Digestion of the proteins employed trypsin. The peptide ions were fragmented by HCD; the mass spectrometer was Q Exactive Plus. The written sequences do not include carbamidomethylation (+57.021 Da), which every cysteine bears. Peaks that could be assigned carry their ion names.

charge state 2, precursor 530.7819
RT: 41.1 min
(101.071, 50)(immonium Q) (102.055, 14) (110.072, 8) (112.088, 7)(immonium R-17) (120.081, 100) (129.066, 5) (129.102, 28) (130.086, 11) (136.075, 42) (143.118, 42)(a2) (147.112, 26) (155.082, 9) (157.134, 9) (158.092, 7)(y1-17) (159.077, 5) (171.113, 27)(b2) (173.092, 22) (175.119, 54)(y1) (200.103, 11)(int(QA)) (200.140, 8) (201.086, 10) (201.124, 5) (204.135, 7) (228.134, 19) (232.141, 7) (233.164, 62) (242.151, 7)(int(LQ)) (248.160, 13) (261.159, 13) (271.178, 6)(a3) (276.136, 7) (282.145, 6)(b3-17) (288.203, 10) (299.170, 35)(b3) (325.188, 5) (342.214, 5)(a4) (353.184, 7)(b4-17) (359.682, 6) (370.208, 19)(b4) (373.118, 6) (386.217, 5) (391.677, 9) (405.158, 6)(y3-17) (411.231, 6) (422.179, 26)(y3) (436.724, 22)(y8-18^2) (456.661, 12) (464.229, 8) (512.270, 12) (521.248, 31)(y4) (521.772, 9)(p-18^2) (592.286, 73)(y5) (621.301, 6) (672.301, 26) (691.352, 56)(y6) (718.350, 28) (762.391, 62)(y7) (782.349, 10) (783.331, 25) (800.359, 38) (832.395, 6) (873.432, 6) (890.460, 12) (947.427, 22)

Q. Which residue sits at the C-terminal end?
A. R, arginine.

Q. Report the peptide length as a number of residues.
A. 10 residues long.

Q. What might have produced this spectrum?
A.
- GLQAVAVSCR 0.99
Looks chimeric with: LFQCTYTK [z=2] - 147.112 [y1]; 248.160 [y2]; 261.159 [b2]; 512.270 [y4]; 672.301 [y5]; 800.359 [y6]; 947.427 [y7]